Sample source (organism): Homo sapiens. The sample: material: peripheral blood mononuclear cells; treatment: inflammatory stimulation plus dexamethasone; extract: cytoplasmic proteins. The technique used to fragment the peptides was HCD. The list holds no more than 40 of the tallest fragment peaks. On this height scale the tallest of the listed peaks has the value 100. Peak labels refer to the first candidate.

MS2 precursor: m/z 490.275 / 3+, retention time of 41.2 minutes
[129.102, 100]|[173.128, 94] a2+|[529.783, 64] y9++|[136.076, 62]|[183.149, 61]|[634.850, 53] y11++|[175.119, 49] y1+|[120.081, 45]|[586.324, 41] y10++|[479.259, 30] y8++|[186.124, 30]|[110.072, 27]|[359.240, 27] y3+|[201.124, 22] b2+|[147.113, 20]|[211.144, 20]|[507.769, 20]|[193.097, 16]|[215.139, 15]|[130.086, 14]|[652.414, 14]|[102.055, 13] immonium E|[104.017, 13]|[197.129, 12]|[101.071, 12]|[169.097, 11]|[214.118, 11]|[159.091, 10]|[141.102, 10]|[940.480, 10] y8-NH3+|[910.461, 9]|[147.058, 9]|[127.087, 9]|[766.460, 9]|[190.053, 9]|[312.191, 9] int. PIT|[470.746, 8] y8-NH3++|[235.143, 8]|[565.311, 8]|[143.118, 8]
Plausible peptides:
  SIPITPERTDIAR, confident
Modifications: none; Explained intensity: 42%; Species: Homo sapiens; Neutral mass: 1467.803 Da